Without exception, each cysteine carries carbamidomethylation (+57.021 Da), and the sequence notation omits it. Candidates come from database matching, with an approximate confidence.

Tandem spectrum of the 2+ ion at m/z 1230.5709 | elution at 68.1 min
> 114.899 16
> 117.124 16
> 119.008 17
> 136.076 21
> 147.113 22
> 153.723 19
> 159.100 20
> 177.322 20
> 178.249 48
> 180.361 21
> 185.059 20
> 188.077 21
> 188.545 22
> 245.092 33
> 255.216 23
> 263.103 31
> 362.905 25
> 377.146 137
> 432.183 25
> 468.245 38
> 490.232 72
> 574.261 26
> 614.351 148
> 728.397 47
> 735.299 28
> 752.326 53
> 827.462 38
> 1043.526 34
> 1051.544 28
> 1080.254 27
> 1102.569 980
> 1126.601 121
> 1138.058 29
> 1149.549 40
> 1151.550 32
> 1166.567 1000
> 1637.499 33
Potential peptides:
* [+42.0106]-YGNLFDMYEEITDVNPGELAK [about even, 40%]
Observed mass: 2459.127 Da
Peak labels:
614.35 → y(6)
377.15 → b(3)
490.23 → b(4)
752.33 → b(6)
728.40 → y(7)
827.46 → y(8)
245.09 → b(2)-H2O
263.10 → b(2)
735.30 → b(6)-NH3
147.11 → y(1)
136.08 → Imm-Y

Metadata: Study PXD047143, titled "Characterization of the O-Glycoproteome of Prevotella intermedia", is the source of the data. Taxon: Prevotella intermedia ATCC 25611 = DSM 20706. Conditions of this sample: strain: ATCC 25611. The digest was prepared with trypsin. The instrument used was Orbitrap Fusion Lumos.